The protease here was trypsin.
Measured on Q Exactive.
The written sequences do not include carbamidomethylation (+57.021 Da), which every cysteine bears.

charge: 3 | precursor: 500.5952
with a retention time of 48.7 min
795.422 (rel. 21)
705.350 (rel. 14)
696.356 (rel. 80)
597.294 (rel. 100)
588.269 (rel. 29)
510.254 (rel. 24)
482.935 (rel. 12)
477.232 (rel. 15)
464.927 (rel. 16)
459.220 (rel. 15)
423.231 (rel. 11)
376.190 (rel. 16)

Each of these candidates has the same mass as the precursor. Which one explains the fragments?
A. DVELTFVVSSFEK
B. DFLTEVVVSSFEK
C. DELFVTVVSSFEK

B fits best. b and y ions that find a matching peak: 6 for A, 8 for B and 6 for C.

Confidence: high
Labelled peaks:
b(3): 376.190
y(3): 423.231
b(4)-H2O: 459.220
b(4): 477.232
y(4): 510.254
b(5)-H2O: 588.269
y(5): 597.294
y(6): 696.356
b(6): 705.350
y(7): 795.422